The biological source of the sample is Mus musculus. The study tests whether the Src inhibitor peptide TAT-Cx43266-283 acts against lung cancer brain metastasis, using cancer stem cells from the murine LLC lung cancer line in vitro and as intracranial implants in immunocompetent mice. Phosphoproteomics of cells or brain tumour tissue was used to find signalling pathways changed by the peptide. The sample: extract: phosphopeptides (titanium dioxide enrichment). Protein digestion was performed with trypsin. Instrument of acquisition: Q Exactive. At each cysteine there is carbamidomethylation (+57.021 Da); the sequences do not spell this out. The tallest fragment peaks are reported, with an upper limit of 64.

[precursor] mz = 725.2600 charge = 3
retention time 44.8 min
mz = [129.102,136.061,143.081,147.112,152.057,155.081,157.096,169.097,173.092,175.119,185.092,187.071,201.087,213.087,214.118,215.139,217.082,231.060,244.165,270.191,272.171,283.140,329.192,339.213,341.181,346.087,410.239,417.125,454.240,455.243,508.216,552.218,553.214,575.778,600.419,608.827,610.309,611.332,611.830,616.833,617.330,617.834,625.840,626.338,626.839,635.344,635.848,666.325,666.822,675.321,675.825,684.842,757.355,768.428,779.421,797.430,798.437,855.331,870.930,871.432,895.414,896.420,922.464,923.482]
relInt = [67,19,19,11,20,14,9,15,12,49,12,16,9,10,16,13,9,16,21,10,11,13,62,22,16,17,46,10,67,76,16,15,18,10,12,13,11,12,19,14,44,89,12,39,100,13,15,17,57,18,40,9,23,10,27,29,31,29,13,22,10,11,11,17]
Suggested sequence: EADDDEEADDDVSEMPS[Phospho]PK [good, 90%]
Molecular formula: C82H125N20O45PS | Calculated monoisotopic mass: 2172.7566 Da | Cleavages seen: 5 of 18 | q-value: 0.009 | Protein match: DNA (cytosine-5)-methyltransferase 1 (Dnmt1, P13864) | Residues: 701-719 | Neutral mass: 2172.758 Da
Peak identities: 129.102 = y1-18, 147.112 = y1, 157.096 = y3-98(2+), 173.092 = a2, 201.087 = b2, 244.165 = y2, 410.239 = y4-98, 508.216 = y4, 757.355 = y7-98, 855.331 = y7